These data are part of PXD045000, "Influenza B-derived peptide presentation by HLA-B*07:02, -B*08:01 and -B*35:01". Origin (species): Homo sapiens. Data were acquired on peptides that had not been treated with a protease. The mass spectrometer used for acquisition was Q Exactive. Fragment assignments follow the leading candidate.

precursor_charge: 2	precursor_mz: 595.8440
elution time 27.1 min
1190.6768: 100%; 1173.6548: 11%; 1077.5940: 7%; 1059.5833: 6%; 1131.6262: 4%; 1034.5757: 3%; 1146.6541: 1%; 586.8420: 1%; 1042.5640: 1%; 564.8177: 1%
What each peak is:
586.84 → precursor-H2O++
1034.58 → y8
1042.56 → b8-NH3
1059.58 → b8
1190.68 → precursor
Top candidate: RPARWYTKL (probable)
Mods: none
Chemical formula: C56H87N17O12
Precursor mass error: +1.2 ppm
Cleavages seen: 2 of 8
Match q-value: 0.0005
Protein's organism: Homo sapiens
Neutral mass: 1189.673 Da
Order taken from the database: P2-K8